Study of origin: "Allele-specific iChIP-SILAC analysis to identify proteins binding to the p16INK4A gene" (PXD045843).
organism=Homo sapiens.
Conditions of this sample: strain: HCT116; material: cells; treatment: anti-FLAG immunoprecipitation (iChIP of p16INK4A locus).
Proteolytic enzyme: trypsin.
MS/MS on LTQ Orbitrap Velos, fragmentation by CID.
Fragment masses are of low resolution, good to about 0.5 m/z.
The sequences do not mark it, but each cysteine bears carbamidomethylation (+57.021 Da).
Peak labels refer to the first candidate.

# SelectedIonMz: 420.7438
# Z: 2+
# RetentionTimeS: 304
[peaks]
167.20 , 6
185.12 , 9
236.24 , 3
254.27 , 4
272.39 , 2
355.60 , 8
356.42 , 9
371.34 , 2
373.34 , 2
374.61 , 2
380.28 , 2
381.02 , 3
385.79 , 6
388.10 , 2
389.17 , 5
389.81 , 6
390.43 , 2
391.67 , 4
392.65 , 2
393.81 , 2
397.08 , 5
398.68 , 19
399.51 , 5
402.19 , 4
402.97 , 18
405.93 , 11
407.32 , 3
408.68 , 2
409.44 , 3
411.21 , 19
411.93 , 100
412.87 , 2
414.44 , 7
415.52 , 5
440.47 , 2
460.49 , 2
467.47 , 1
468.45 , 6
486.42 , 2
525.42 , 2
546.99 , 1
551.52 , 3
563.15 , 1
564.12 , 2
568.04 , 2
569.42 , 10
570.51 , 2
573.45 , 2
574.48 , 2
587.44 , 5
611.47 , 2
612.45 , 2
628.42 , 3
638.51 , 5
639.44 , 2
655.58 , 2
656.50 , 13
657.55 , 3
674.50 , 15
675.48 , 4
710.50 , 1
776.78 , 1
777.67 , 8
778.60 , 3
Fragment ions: y1-H2O 167.20, y1 185.12, b2-H2O 236.24, y2 272.39, y3 373.34, prec-H2O^2+ 411.93, y4 486.42, b5-H2O 551.52, b5 569.42, y5 587.44, b6-H2O 638.51, b6 656.50, y6 674.50, y6 M+1 675.48
Likeliest peptide: R(+10.01)STITSR(+10.01)
Confidence: 0.99
Competing matches: n/a
Formula: C20[13C]12H61N5[15N]8O12
Calculated monoisotopic mass: 839.4728 Da
Error: +0.3 ppm
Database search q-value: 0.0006
Precursor neutral mass: 839.473 Da
Residues whose order the peaks leave open: none